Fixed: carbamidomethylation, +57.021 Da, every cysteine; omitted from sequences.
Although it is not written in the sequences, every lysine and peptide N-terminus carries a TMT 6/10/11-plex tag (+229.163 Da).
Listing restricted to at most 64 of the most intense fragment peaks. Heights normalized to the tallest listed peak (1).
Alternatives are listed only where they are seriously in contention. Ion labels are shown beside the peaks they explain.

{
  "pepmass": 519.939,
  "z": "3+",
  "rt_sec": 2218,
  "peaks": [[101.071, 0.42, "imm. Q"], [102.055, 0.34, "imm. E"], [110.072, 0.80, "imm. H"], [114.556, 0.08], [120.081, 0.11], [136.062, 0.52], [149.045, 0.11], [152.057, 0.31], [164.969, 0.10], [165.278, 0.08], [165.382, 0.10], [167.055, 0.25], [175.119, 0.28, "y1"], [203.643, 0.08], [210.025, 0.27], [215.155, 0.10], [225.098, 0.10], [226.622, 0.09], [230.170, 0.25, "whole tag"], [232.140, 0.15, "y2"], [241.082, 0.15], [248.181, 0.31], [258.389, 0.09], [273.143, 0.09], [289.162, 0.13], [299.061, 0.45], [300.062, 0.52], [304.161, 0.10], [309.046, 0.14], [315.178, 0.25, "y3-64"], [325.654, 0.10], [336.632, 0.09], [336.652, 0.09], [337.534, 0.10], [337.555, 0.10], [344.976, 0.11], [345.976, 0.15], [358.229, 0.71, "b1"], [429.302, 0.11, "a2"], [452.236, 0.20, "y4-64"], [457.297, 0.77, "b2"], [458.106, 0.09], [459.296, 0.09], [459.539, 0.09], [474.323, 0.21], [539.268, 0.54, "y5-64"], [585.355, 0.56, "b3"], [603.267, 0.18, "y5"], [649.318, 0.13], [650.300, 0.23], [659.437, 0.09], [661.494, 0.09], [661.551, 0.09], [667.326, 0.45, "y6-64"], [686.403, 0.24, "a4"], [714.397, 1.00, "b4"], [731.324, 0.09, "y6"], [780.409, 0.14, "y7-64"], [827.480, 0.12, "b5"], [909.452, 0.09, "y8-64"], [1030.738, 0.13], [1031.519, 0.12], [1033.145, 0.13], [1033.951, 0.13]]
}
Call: QVQEIQSHM[Oxidation]GR (prob. 0.99)
Modified residues: oxidation on M9 | Chemical formula: C61[13C]4H109N20[15N]O21S | Theoretical neutral mass: 1556.7932 Da | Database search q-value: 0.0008 | Protein's organism: Mus musculus | Order not fixed by the main ion series: S7-M9

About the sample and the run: The biological material was derived from Mus musculus. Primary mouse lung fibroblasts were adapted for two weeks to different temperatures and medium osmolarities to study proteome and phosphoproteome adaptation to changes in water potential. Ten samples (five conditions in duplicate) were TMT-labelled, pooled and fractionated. The sample was digested using trypsin. Data were collected with HCD fragmentation on Q Exactive.